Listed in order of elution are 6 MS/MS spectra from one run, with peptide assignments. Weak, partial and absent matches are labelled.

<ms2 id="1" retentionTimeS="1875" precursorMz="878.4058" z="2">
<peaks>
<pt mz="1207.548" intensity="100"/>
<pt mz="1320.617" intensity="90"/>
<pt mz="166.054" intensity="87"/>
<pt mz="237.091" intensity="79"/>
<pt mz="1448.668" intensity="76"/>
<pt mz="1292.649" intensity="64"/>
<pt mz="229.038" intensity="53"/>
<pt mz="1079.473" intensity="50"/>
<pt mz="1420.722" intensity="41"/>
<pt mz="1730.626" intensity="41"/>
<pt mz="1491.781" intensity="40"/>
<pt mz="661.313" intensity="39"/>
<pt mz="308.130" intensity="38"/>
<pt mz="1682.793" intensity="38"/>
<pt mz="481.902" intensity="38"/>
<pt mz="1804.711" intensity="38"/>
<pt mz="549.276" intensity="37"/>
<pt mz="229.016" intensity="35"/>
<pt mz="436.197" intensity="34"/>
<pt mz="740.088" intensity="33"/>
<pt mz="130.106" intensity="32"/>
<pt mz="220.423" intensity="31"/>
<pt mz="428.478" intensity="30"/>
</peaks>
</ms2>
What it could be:
#1 RQAYTGNNSSQIQAAM(+15.99) - 90%
Measured neutral mass: 1754.797 Da
Ion assignments: 1207.55 is b11 | 1320.62 is b12 | 166.05 is y1 | 237.09 is y2 | 1448.67 is b13 | 1079.47 is b10 | 308.13 is y3 | 549.28 is y5

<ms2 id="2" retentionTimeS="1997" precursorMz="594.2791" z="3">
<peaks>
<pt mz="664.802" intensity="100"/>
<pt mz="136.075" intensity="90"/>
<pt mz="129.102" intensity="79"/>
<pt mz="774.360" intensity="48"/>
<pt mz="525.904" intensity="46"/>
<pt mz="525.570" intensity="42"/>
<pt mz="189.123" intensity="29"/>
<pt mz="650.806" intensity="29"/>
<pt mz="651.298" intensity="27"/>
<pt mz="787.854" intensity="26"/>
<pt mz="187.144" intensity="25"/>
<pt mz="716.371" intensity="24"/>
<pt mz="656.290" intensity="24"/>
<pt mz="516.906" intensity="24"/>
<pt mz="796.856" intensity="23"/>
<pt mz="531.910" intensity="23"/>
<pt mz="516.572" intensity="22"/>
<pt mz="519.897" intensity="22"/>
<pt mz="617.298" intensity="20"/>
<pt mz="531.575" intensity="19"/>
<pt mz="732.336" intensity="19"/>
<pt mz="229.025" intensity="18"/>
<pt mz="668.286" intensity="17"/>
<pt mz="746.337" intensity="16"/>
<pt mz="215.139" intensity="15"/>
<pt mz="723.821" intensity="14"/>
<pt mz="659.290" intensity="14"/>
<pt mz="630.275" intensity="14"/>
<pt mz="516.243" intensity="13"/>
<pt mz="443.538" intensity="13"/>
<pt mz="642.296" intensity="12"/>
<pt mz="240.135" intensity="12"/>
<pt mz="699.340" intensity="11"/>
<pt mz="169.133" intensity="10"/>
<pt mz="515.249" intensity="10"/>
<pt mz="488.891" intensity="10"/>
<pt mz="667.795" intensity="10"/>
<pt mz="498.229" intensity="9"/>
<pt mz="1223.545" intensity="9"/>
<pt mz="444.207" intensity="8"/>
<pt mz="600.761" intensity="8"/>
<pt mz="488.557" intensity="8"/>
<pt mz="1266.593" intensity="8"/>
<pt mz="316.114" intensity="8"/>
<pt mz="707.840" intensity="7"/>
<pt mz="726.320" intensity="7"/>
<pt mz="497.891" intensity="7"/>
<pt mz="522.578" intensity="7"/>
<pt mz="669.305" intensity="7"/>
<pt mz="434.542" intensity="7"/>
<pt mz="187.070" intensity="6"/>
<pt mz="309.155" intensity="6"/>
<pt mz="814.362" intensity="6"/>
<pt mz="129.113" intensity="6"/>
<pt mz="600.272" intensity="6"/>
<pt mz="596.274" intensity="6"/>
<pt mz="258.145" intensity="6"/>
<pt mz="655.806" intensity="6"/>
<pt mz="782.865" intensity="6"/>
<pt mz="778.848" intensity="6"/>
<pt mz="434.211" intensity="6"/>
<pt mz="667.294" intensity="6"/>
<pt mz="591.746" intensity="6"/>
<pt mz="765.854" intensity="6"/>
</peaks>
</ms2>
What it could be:
#1 KEDAAN(+0.98)NYARGHYTIG - 90%
#2 KEDAANN(+0.98)YARGHYTIG - 5%
Measured neutral mass: 1779.815 Da
Ion assignments (best match): 664.80 is b12^2 | 136.08 is imm. Y | 189.12 is y2 | 787.85 is b14-H2O^2 | 656.29 is b12-NH3^2 | 796.86 is b14^2 | 746.34 is b13^2 | 630.28 is b6 | 240.14 is b2-H2O | 515.25 is b5 | 498.23 is b5-NH3 | 444.21 is b4 | 1266.59 is y11 | 316.11 is int(EDA) | 669.31 is y12^2 | 129.11 is imm. R | 596.27 is b11^2 | 258.15 is b2 | 655.81 is b12-H2O^2

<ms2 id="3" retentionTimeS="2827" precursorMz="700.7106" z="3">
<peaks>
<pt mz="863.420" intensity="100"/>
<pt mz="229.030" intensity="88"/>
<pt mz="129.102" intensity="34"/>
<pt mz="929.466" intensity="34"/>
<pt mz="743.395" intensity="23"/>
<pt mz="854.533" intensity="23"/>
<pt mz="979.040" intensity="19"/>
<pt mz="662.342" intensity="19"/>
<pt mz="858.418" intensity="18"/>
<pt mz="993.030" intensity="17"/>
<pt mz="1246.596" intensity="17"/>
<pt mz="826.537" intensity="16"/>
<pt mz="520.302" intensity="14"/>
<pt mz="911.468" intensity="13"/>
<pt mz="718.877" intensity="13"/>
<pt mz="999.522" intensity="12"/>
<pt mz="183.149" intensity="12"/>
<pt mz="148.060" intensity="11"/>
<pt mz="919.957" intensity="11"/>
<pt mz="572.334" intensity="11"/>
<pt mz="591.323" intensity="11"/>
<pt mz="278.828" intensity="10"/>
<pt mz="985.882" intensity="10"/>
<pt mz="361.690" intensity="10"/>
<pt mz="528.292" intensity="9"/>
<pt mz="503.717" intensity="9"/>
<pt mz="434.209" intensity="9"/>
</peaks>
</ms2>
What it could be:
#1 KVRIQTQPGYAN(+0.98)TLRDAAP - 90%
Measured neutral mass: 2099.110 Da
Ion assignments: 929.47 is y9 | 743.40 is y7 | 854.53 is b7 | 858.42 is y8 | 993.03 is b18^2 | 1246.60 is y12 | 911.47 is y9-H2O

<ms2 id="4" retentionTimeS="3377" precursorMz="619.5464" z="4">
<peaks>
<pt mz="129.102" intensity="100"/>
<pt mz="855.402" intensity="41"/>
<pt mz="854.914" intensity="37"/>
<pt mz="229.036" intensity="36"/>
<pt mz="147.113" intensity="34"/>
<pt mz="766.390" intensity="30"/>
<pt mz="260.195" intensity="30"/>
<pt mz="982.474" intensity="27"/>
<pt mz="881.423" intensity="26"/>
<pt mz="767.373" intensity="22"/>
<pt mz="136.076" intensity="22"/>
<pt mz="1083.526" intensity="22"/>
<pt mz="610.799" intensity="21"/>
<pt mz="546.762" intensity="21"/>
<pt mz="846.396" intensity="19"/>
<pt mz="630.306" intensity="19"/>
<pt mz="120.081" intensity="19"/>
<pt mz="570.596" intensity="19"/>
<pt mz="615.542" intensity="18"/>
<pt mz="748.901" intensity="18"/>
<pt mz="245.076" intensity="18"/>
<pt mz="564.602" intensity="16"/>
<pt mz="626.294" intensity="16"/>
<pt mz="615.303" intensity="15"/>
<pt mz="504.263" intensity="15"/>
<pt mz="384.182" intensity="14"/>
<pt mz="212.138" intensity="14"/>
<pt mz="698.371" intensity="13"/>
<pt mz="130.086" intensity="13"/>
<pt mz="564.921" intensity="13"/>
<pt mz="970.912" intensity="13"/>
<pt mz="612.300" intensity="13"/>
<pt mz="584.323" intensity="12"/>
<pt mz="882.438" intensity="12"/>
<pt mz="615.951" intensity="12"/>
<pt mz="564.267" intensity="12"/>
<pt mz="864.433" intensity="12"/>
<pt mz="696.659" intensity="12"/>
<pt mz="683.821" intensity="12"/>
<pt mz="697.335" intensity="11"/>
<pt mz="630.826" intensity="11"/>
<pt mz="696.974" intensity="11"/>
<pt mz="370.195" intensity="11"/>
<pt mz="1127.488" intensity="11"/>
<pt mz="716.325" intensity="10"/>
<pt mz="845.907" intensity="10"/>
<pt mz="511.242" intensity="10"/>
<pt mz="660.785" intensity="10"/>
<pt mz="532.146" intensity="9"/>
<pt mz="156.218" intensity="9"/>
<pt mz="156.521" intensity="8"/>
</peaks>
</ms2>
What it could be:
#1 KEN(+0.98)GVTHPIDYHTTDYVDEIK - 90%
Measured neutral mass: 2474.156 Da
Ion assignments: 129.10 is y1-H2O | 855.40 is b15^2 | 854.91 is y14^2 | 147.11 is y1 | 766.39 is y6 | 260.20 is y2 | 982.47 is y8 | 881.42 is y7 | 767.37 is b7 | 136.08 is imm. Y | 1083.53 is y9 | 610.80 is y10^2 | 546.76 is b10^2 | 846.40 is b8-H2O | 630.31 is b6 | 570.60 is b15^3 | 245.08 is int(EN(+0.98)) | 626.29 is int(PIDYH) | 504.26 is y4 | 384.18 is b7^2 | 130.09 is y1-NH3 | 612.30 is b6-H2O | 615.95 is y15^3 | 864.43 is b8 | 683.82 is y11-NH3^2 | 845.91 is y14-H2O^2 | 511.24 is b5-H2O

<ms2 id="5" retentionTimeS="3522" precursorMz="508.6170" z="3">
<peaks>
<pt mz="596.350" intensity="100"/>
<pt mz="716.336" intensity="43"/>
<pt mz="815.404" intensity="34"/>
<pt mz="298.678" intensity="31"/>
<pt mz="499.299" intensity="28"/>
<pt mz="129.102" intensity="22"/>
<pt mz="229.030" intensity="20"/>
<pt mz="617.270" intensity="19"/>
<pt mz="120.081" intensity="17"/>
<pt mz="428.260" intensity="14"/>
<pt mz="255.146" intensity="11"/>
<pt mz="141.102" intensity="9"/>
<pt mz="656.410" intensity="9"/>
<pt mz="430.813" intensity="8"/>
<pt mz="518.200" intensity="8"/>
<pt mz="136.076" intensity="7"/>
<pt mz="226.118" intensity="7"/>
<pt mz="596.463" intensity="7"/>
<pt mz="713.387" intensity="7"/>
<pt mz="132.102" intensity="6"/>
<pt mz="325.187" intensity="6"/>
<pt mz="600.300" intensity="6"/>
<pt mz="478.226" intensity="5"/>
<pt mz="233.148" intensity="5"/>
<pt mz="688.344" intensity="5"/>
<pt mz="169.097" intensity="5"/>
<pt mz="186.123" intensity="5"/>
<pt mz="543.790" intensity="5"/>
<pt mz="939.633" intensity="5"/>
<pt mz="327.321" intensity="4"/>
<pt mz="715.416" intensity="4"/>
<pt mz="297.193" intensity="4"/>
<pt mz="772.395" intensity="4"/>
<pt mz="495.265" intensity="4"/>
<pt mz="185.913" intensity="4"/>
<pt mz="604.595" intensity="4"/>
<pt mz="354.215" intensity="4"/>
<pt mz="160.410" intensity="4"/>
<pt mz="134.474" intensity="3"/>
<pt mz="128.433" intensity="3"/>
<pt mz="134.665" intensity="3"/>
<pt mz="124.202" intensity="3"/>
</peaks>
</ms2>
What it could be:
#1 KGC(+57.02)D(+57.02)VVVIPAGVPR - 40%
#2 K(+57.02)GC(+57.02)DVVVIPAGVPR - 20%
#3 (+57.02)-KGC(+57.02)DVVVIPAGVPR - 10%
Measured neutral mass: 1522.829 Da
Ion assignments (best match): 596.35 is y6 | 716.34 is b6 | 815.40 is b7 | 298.68 is y6^2 | 499.30 is y5 | 617.27 is b5 | 428.26 is y4 | 255.15 is y2-NH3 | 518.20 is b4 | 226.12 is int(PAG) | 325.19 is int(PAGV) | 688.34 is a6 | 169.10 is b2-NH3 | 186.12 is b2 | 354.22 is y3-NH3

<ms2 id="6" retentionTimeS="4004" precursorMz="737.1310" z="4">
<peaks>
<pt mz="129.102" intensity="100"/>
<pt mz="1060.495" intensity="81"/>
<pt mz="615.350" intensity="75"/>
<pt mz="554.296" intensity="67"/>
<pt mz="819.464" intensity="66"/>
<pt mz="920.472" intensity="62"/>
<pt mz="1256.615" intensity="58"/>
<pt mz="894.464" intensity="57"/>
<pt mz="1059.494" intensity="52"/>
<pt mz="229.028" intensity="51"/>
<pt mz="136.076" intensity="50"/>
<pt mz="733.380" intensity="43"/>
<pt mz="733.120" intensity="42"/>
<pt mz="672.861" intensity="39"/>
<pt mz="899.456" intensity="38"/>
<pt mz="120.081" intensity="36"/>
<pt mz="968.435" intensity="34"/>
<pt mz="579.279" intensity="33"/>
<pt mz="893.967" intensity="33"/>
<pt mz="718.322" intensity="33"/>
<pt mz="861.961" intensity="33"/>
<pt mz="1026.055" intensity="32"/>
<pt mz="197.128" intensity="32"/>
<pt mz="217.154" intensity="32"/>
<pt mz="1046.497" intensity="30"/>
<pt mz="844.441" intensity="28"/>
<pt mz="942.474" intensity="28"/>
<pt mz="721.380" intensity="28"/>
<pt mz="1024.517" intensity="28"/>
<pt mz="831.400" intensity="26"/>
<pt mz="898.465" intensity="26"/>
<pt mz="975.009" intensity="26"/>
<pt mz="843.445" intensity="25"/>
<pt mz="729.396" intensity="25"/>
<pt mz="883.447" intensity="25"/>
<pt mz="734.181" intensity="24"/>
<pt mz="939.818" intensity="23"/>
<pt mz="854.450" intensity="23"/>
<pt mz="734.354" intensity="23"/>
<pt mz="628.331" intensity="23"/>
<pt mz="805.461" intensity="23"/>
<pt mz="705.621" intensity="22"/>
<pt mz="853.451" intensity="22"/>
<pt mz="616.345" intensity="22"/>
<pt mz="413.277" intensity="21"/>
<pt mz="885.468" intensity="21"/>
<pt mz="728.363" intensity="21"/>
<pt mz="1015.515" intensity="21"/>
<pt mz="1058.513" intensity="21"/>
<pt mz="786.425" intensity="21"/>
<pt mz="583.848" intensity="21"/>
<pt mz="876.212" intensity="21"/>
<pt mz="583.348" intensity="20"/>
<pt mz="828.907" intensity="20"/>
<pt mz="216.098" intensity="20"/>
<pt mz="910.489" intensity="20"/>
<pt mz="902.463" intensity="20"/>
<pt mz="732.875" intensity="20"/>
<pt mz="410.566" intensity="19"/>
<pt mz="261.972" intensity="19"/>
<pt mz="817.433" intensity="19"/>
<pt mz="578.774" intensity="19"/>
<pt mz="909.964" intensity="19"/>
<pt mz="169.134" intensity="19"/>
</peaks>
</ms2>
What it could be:
#1 KAC(+57.02)ADATLSQITNNIDPVGRIQM(+15.99)RTR - 90%
Measured neutral mass: 2944.495 Da
Ion assignments: 615.35 is y10^2 | 894.46 is y15^2 iso1 | 733.12 is p-NH3^4 iso1 | 672.86 is y11^2 | 893.97 is y15^2 | 718.32 is b7 | 1046.50 is b10 | 831.40 is b8 | 843.45 is y14^2 | 729.40 is y12^2 | 939.82 is y25^3 | 885.47 is y15-NH3^2 | 786.43 is y13^2 | 583.85 is y10-CH4SO^2 iso1 | 583.35 is y10-CH4SO^2 | 732.88 is p-NH3^4 | 410.57 is y10^3

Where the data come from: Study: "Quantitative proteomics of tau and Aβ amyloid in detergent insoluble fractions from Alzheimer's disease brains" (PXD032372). Sample species: Homo sapiens. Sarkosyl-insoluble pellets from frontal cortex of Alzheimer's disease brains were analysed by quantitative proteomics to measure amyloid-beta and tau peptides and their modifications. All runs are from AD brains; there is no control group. Sample conditions: material: frontal cortex; clinical group: Alzheimer's disease. Digest: Lys-N. Fragmentation by HCD; spectra measured on Orbitrap Eclipse.